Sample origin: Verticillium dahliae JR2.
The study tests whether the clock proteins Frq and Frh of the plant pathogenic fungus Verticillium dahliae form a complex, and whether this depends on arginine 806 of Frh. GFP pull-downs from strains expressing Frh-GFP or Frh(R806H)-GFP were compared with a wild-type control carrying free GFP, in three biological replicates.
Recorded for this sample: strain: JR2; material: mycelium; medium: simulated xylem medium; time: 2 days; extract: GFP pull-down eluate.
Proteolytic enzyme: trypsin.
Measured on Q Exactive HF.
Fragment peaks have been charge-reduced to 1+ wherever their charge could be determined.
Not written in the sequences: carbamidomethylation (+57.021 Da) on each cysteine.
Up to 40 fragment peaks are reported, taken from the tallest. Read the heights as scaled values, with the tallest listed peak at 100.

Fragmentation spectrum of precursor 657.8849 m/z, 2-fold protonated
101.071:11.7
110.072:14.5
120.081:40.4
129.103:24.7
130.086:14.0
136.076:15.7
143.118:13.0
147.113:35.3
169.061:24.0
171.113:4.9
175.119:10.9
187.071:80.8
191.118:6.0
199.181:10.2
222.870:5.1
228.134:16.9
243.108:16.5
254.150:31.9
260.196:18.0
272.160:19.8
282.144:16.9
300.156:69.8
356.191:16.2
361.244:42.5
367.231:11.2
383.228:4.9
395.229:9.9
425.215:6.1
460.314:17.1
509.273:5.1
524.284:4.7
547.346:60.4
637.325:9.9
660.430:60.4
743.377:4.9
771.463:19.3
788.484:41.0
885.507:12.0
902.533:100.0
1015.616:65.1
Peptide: EGILNQLSVTLK
Chance of being right: 0.99
Mods: none
Molecular formula: C58H103N15O19
Source protein: DUF2433 domain-containing protein (BJF96_g2724, A0AA44WQA3)
Precursor neutral mass: 1313.755 Da
Residues the ladder does not order: E1-G2
Peak identities: 147.113 y1 | 260.196 y2 | 361.244 y3 | 460.314 y4 | 547.346 y5 | 660.430 y6 | 788.484 y7 | 902.533 y8 | 1015.616 y9 | 187.071 b2 | 300.156 b3 | 129.103 y1-H2O | 130.086 y1-NH3 | 771.463 y7-NH3 | 885.507 y8-NH3 | 169.061 b2-H2O | 282.144 b3-H2O | 395.229 b4-H2O | 509.273 b5-H2O | 637.325 b6-H2O | 272.160 a3 | 143.118 int. GI-CO | 171.113 int. GI | 228.134 int. LN | 243.108 int. NQ | 356.191 int. LNQ | 101.071 immonium Q